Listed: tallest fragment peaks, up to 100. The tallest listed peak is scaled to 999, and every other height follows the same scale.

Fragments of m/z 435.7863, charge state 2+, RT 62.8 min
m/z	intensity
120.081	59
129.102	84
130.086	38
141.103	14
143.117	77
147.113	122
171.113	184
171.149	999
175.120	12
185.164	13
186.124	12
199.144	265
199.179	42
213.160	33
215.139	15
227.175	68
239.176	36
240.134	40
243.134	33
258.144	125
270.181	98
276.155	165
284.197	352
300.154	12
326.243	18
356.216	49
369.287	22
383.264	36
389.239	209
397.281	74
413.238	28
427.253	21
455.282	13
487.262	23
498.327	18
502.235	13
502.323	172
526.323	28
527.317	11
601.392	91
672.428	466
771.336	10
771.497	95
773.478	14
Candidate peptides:
* VVAVLLEK (prob. 0.99)
Formula: C41H75N9O11
Error: -0.6 ppm
Source protein: UPF0502 protein Rmet_3697 (Rmet_3697, Q1LH07)
Location: 32-39
Protein's organism: Cupriavidus metallidurans
Assignments:
147.113	y1
276.155	y2
389.239	y3
502.323	y4
601.392	y5
672.428	y6
771.497	y7
199.144	b2
270.181	b3
129.102	y1-18
130.086	y1-17
258.144	y2-18
171.149	a2
143.117	VA-28 internal
171.113	VA internal
185.164	VL-28 internal
199.179	LL-28 internal
213.160	VL internal
215.139	LE-28 internal
227.175	LL internal
243.134	LE internal
284.197	AVL internal
326.243	VLL internal
356.216	LLE internal
383.264	VAVL internal
397.281	AVLL internal

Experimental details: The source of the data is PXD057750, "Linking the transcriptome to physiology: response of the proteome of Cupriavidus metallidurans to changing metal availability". Taxon: Cupriavidus metallidurans CH34. Enzymatic digestion was performed using trypsin. Recorded with HCD fragmentation (instrument: Orbitrap Exploris 480).